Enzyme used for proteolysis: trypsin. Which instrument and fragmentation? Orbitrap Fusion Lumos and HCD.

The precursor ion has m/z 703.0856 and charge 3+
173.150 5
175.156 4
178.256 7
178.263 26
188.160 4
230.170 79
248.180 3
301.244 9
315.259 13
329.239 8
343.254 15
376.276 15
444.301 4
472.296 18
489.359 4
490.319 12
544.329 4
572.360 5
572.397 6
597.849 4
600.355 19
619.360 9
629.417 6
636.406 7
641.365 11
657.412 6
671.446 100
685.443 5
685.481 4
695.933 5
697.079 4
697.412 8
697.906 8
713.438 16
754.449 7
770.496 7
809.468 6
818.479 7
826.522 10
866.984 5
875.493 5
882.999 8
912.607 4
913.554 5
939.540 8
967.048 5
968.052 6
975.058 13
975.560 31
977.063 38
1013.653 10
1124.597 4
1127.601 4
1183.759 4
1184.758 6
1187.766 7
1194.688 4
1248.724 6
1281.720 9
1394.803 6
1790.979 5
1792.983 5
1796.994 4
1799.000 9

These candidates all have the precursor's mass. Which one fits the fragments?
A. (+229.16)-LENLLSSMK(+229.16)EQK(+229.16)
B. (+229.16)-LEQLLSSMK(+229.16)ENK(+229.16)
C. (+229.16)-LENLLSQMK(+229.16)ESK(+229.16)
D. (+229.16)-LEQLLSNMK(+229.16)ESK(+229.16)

B.

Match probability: 99%
Marked peaks: 230.170 = whole tag, 315.259 = a1, 343.254 = b1, 376.276 = y1, 444.301 = a2, 472.296 = b2, 490.319 = y2, 572.360 = a3, 597.849 = y6++, 600.355 = b3, 619.360 = y3, 641.365 = y7++, 685.443 = a4, 697.079 = p-H2O+++, 697.412 = p-NH3+++, 697.906 = y8++, 713.438 = b4, 754.449 = y9++, 809.468 = b10++, 818.479 = y10++, 826.522 = b5, 882.999 = y11++, 913.554 = b6, 1194.688 = y6, 1281.720 = y7, 1394.803 = y8